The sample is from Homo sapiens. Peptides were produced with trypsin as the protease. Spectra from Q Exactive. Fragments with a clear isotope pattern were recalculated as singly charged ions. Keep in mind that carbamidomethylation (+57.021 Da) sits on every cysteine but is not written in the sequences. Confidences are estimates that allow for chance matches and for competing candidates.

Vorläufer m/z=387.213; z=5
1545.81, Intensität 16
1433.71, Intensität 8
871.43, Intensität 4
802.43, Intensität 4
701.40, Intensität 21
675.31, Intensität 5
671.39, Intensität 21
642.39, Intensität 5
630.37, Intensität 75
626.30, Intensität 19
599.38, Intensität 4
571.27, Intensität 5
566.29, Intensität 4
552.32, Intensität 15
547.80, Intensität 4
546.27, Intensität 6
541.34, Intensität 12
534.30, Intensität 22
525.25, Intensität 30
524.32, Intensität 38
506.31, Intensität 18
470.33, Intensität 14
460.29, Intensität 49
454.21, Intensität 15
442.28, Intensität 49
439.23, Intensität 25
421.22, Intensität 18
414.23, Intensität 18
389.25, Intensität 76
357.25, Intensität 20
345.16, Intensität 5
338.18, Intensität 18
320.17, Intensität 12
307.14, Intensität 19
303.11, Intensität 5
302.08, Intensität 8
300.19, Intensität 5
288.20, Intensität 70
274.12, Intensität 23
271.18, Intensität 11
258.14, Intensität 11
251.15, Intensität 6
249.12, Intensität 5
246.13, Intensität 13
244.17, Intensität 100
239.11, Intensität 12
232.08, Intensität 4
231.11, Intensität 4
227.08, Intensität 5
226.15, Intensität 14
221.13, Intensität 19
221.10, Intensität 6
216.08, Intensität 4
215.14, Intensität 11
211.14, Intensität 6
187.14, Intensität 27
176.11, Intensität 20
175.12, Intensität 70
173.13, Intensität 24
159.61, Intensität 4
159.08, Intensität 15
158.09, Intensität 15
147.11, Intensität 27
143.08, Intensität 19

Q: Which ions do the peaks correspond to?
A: 158.09 [y1-NH3], 173.13 [a2], 175.12 [y1], 187.14 [int(TL-CO)], 215.14 [int(TL)], 221.10 [int(HT-H2O)], 239.11 [int(HT)], 246.13 [int(LC-CO)], 251.15 [int(LH)], 271.18 [y2-NH3], 274.12 [int(LC)], 288.20 [y2], 320.17 [b3-H2O], 338.18 [b3], 389.25 [y3], 414.23 [int(GDKL)], 421.22 [b4-H2O], 439.23 [b4], 442.28 [y4-H2O], 460.29 [y4], 524.32 [a5], 534.30 [b5-H2O], 541.34 [y5-H2O], 547.80 [b10-H2O²⁺], 552.32 [b5], 642.39 [y6-H2O], 802.43 [y7-H2O], 871.43 [b8]

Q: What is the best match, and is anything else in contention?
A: SLHTLFGDKLCTVATLR
Posterior probability: 99%

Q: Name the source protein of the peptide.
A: Albumin (ALB, P02768), residues 89 to 105.

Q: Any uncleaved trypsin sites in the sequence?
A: The count is 1, after K9.